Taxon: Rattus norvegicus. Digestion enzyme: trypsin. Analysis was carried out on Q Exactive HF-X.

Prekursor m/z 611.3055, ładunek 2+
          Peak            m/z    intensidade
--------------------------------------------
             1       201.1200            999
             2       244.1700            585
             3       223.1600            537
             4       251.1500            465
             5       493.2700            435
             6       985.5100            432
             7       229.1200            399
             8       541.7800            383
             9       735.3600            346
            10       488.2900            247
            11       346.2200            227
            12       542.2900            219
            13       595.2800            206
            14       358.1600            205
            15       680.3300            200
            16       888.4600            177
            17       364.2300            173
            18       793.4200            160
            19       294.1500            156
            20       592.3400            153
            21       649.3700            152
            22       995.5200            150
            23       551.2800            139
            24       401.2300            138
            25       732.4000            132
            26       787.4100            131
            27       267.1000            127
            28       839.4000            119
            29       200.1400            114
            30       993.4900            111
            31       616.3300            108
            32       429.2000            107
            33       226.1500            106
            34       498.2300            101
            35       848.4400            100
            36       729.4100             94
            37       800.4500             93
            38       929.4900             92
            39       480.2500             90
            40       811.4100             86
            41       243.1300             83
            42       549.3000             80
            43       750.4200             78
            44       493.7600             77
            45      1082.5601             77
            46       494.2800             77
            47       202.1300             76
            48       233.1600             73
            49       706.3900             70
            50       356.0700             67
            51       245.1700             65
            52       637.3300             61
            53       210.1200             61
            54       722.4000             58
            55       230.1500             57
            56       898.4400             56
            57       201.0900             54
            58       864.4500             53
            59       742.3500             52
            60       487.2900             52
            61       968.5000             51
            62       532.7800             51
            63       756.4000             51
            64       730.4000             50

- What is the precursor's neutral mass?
  A neutral mass of 1220.596 Da follows from (m/z − 1.00728) × 2.

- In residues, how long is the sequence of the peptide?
  It contains 11 residues.

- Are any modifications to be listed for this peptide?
  Yes, it bears oxidation on M10.

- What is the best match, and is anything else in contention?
  #1 DIEAIEASVM(+15.99)K: 0.99

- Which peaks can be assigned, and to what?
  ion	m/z
a2	201.1200
b2	229.1200
y2-CH4SO	230.1500
y2	294.1500
b3	358.1600
b4	429.2000
y4	480.2500
y5-CH4SO	487.2900
b5	542.2900
y5	551.2800
y6-CH4SO	616.3300
y6	680.3300
b7	742.3500
y7	793.4200
y8-CH4SO	800.4500
y8	864.4500
y9-CH4SO	929.4900
y9	993.4900

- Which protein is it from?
  Pyruvate dehydrogenase E1 component subunit beta, mitochondrial (Pdhb, P49432), residues 275 to 285.

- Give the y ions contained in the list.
  y2, y4, y5, y6, y7, y8 and y9.

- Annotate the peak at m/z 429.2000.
  At m/z 429.2000 the ion is b4, which denotes the first 4 residues (DIEA), charge 1+.